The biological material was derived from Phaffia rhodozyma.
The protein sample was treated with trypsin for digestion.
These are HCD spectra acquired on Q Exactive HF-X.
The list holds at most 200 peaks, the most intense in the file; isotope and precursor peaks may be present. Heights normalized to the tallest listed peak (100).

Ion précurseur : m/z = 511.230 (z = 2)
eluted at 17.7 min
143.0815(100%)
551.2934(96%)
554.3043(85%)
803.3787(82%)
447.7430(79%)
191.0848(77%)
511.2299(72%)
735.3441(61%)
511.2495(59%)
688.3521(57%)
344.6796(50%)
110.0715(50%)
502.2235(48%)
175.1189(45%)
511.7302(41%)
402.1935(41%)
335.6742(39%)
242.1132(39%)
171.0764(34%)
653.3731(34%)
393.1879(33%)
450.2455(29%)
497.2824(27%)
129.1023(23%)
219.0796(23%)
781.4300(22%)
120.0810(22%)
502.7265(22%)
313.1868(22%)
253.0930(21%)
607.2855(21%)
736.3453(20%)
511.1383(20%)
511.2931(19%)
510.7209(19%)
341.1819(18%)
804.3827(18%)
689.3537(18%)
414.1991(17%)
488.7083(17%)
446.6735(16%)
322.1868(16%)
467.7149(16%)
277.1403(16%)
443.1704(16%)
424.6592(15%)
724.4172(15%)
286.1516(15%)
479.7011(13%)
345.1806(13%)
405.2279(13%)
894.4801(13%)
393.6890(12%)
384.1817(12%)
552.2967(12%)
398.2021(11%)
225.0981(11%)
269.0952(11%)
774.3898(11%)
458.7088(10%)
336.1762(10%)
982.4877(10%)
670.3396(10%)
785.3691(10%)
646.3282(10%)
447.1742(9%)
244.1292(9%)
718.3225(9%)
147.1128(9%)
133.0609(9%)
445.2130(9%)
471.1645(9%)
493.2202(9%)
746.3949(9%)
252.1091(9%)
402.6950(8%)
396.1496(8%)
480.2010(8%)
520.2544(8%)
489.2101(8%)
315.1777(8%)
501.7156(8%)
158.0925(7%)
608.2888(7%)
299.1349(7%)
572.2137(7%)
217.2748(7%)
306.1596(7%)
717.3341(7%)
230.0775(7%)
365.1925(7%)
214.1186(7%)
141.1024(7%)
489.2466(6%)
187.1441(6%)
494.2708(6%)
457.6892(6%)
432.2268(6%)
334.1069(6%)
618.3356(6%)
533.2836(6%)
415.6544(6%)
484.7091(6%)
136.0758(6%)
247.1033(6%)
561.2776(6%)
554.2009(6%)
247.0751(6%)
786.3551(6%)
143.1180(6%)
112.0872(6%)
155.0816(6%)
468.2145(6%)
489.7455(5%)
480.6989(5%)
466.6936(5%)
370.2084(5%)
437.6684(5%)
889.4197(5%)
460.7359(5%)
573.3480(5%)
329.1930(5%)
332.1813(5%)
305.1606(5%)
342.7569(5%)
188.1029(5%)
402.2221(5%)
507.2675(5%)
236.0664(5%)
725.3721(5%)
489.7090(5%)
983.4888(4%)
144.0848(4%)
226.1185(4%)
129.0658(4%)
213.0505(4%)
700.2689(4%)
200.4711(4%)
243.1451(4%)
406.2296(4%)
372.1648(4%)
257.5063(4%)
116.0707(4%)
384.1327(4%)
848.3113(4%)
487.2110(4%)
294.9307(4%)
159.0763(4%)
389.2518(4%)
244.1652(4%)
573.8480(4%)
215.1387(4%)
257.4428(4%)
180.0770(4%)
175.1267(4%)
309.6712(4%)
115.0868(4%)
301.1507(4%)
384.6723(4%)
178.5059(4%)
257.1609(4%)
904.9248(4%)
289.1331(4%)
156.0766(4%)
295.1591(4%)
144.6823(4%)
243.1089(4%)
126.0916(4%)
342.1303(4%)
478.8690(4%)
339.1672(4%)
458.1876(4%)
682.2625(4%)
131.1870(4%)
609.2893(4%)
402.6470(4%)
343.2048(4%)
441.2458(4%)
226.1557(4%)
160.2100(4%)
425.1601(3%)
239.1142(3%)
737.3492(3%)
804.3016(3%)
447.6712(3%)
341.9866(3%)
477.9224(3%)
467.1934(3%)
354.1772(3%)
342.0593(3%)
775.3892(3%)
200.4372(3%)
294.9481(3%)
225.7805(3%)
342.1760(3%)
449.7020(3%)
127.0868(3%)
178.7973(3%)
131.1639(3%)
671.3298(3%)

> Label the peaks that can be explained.
110.0715 is imm(H), 112.0872 is imm(R-NH3), 120.0810 is imm(F), 158.0925 is y1-NH3, 175.1189 is y1, 191.0848 is a2, 219.0796 is b2, 225.0981 is int DH-CO, 239.1142 is int HT, 247.0751 is int MD, 253.0930 is int DH, 305.1606 is y2-NH3, 322.1868 is y2, 334.1069 is b3, 335.6742 is y5-H2O^2+, 336.1762 is y5-H2O^2+ M+1, 344.6796 is y5^2+, 345.1806 is y5^2+ M+1, 384.1327 is int MDH, 393.1879 is y6-H2O^2+, 393.6890 is y6-H2O^2+ M+1, 402.1935 is y6^2+, 402.6950 is y6^2+ M+1, 443.1704 is a4, 450.2455 is y3, 458.7088 is y7-H2O^2+, 467.7149 is y7^2+, 468.2145 is y7^2+ M+1, 471.1645 is b4, 502.2235 is prec-H2O^2+, 502.7265 is prec-H2O^2+ M+1, 511.2299 is prec^2+, 511.7302 is prec^2+ M+1, 533.2836 is y4-H2O, 551.2934 is y4, 552.2967 is y4 M+1, 554.2009 is b5-H2O, 572.2137 is b5, 670.3396 is y5-H2O, 671.3298 is y5-NH3, 682.2625 is b6-H2O, 688.3521 is y5, 689.3537 is y5 M+1, 700.2689 is b6, 785.3691 is y6-H2O, 786.3551 is y6-NH3, 803.3787 is y6, 804.3827 is y6 M+1

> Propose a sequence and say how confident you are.
SMDHTQFR [0.99]